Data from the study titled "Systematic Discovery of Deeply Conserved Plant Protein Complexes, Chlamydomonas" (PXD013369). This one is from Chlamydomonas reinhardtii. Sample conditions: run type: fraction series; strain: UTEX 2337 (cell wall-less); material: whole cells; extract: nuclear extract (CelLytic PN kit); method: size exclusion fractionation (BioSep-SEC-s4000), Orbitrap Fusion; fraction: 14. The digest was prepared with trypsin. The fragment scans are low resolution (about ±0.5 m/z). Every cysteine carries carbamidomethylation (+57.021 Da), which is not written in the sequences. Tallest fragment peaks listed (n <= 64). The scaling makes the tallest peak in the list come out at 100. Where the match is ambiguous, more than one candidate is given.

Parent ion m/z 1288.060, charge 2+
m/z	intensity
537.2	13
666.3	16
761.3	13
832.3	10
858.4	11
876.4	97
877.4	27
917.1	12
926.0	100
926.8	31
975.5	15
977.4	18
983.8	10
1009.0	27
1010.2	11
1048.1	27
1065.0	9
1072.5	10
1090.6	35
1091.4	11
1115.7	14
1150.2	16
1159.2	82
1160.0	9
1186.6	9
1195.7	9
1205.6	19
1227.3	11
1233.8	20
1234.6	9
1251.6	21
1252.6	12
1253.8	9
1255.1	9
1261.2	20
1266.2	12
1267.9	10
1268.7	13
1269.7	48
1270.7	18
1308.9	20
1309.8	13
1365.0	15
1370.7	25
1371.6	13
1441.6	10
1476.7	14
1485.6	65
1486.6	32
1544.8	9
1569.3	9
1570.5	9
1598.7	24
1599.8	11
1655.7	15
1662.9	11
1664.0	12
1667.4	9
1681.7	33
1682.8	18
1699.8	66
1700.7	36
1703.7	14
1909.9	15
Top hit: (+42.01)-TDSTYDFGAVRDDLTPLEDDCK
Match probability: 99%
Bond coverage: 12 of 21 | Observed mass: 2574.105 Da | Order not shown by the fragments: T1-D2, Y5-D6, G8-V10, R11-D12, P16-L17, D19-K22
Fragment ions: y4 (537.2) | y5 (666.3) | y6-18 (761.3) | y7-18 (858.4) | y7 (876.4) | y7 isotope (877.4) | y16-18^2+ (917.1) | y16^2+ (926.0) | y8 (977.4) | y18^2+ (1065.0) | y9-18 (1072.5) | y9 (1090.6) | y9 isotope (1091.4) | y19^2+ (1115.7) | y20-18^2+ (1150.2) | y20^2+ (1159.2) | y10 (1205.6) | b12 (1370.7) | b12 isotope (1371.6) | y12 (1476.7) | b13 (1485.6) | b13 isotope (1486.6) | b14 (1598.7) | b14 isotope (1599.8) | b15-18 (1681.7) | b15 (1699.8) | b15 isotope (1700.7) | y15 (1703.7) | b17 (1909.9)